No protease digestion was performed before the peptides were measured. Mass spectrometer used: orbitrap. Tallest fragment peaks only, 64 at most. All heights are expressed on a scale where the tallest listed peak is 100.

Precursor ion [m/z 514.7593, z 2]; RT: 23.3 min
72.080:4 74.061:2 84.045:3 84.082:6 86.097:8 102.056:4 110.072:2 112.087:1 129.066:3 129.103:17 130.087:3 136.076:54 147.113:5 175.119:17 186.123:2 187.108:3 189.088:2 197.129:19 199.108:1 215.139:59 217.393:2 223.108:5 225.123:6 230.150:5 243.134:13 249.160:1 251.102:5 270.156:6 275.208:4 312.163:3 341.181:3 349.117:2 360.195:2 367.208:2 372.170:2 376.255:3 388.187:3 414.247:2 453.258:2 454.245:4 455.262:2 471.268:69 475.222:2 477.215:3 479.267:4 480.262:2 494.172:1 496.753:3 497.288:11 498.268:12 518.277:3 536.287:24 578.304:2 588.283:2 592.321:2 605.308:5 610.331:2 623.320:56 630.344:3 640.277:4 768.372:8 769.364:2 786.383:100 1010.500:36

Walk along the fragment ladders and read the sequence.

For the precursor at m/z 514.7593 in charge state 2+, the neutral mass is 1027.504 Da.

y ladder as read from the C-terminus, with water plus a proton (19.018) as the base:
y1 147.113: +128.095 = K
y2 275.208: +128.095 = K
y3 376.255: +101.047 = T
y4 479.267: +103.012 = C
y5 536.287: +57.020 = G
y6 623.320: +87.033 = S
y7 786.383: +163.063 = Y
MH+ minus the last y ion: 242.13 = a mass that would fit E + L/I, or K + N

Combined: <gap 242.13>YSGCTKK. These steps give only the mass of each gap.

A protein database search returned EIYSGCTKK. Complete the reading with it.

The gap of 242.13 is EI, calculated 242.127.
The whole peptide comes to 1027.501 Da, against 1027.504 measured.

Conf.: confident
What each peak is: 786.383 is y7 | 215.139 is a2 | 623.320 is y6 | 136.076 is Y immonium | 536.287 is y5 | 129.103 is y1-H2O | 243.134 is b2 | 768.372 is y7-H2O | 86.097 is L/I immonium | 84.082 is K-NH3 immonium | 225.123 is b2-H2O | 230.150 is int. TK | 605.308 is y6-H2O | 147.113 is y1 | 223.108 is int. YS-CO | 251.102 is int. YS | 479.267 is y4 | 275.208 is y2 | 102.056 is a1 | 388.187 is b3-H2O | 376.255 is y3 | 130.087 is y1-NH3 | 312.163 is y6^2 | 84.045 is E-H2O immonium | 518.277 is y5-H2O | 349.117 is int. SGCT | 475.222 is b4-H2O | 769.364 is y7-NH3 | 74.061 is T immonium